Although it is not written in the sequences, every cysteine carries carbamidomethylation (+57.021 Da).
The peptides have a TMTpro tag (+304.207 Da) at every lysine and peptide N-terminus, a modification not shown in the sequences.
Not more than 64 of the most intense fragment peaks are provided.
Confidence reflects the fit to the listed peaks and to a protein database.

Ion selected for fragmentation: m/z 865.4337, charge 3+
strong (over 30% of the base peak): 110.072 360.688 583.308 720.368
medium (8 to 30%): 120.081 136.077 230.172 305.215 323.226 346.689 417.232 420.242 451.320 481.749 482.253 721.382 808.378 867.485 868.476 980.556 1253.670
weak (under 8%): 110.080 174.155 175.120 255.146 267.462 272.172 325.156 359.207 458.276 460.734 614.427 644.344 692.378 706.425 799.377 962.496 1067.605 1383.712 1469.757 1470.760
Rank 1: DYHLEYSEGESLFYVVSPR
Certainty: almost certain
Competing matches: none
Modified residues: only the fixed ones
Elemental formula: C113[13C]7H173N25[15N]2O37
Share of listed intensity explained: 76%
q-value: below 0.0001
Protein match: Vacuolar protein sorting-associated protein 41 homolog (Vps41, Q5KU39)
Stretches of unproven order: S7-E8, G9-E10, F13-V15
Interpreted peaks:
| m/z | ion |
|---|---|
| 110.07 | imm H |
| 120.08 | imm F |
| 136.08 | imm Y |
| 175.12 | y1+ |
| 255.15 | y2-NH3+ |
| 272.17 | y2+ |
| 305.22 | whole tag |
| 359.21 | y3+ |
| 360.69 | b3++ |
| 417.23 | b4++ |
| 420.24 | b1+ |
| 458.28 | y4+ |
| 481.75 | b5++ |
| 482.25 | b5++ iso1 |
| 583.31 | b2+ |
| 692.38 | a3+ |
| 720.37 | b3+ |
| 808.38 | y14-NH3++ |
| 867.49 | y7+ |
| 962.50 | b5+ |
| 980.56 | y8+ |
| 1067.61 | y9+ |
| 1253.67 | y11+ |
| 1469.76 | y13+ |
| 1470.76 | y13+ iso1 |

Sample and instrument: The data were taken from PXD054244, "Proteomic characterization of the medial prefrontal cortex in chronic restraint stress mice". Sample species: Mus musculus. Conditions of this sample: material: medial prefrontal cortex. Digestion of the proteins employed trypsin. For these measurements the instrument was Orbitrap Fusion Lumos.